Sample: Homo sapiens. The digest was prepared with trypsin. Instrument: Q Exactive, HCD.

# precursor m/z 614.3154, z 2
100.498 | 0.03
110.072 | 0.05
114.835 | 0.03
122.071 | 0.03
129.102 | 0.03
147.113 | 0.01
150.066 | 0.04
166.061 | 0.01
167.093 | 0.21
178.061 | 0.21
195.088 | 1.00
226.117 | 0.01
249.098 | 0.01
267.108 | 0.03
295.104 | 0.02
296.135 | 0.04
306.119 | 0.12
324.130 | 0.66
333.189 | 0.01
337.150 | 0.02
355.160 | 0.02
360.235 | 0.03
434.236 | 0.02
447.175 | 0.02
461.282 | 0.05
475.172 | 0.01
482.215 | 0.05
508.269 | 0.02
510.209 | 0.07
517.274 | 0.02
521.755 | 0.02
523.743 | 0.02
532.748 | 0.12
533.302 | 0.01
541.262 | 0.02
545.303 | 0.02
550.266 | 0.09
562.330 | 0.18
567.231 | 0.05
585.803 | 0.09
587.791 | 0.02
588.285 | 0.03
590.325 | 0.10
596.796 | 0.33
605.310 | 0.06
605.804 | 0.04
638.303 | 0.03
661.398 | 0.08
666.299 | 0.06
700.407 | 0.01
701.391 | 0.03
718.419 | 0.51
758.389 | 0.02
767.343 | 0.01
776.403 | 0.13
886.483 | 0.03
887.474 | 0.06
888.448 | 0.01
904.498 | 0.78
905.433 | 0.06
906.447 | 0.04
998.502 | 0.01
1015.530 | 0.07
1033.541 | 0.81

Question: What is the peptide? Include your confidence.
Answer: GHEWGVTTGRK
Conf.: 0.99
Alternatives: nothing close

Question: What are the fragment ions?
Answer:
195.088,b2
1033.541,y9
904.498,y8
324.130,b3
718.419,y7
167.093,a2
562.330,y5
306.119,b3-18
532.748,b10-17^2+
585.803,y10^2+
661.398,y6
1015.530,y9-18
510.209,b4
887.474,y8-17
605.310,precursor-18^2+
666.299,b6
567.231,b5
110.072,H immonium
482.215,a4
461.282,y4
605.804,precursor-17^2+
296.135,a3
267.108,int. HE
638.303,a6
360.235,y3
701.391,y7-17
129.102,y1-18
886.483,y8-18
517.274,y9^2+
508.269,y9-18^2+
541.262,b10^2+
545.303,y5-17
700.407,y7-18
147.113,y1
249.098,int. HE-18
767.343,b7

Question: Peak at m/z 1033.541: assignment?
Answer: The peak at m/z 1033.541 belongs to y9, i.e. the last 9 residues (EWGVTTGRK), charge 1+.

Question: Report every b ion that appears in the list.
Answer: b2, b3, b4, b5, b6, b7 and b10.

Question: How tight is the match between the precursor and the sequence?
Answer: We calculate m/z 614.3151, so the error is +0.5 ppm.